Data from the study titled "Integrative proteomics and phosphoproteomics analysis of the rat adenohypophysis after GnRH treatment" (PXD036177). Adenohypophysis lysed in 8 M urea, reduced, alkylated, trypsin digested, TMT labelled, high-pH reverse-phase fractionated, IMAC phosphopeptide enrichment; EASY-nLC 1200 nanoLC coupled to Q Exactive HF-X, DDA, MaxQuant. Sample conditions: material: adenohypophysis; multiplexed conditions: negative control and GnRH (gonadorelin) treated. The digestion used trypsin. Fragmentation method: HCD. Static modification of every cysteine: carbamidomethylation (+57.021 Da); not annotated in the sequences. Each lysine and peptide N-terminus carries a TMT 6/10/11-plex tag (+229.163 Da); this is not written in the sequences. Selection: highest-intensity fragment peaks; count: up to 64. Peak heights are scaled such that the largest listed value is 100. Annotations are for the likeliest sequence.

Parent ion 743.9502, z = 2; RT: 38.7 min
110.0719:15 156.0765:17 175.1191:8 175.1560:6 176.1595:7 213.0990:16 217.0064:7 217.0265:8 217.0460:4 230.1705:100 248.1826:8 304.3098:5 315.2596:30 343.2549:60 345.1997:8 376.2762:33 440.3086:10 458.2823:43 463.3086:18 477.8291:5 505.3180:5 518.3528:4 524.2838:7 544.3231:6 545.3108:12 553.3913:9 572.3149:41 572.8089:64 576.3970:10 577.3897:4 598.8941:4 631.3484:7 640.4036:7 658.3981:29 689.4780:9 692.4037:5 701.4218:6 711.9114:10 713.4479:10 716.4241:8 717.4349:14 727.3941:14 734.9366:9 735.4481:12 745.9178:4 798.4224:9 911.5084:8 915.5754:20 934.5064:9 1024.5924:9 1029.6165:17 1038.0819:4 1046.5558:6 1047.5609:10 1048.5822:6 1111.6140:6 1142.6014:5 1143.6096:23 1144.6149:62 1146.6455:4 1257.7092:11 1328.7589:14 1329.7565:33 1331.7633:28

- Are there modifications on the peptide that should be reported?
  No.

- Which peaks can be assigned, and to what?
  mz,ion
376.28,y1
463.31,y2
576.40,y3
689.48,y4
915.58,y6
1029.62,y7
343.25,b1
458.28,b2
798.42,b5
911.51,b6
1024.59,b7
1111.61,b8
315.26,a1
230.17,intact tag

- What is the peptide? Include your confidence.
  1. IDNPELISK (prob. 99%)

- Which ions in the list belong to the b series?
  b1, b2, b5, b6, b7 and b8.

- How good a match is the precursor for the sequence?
  The mass error is +3.4 ppm, as the calculated m/z is 743.9477.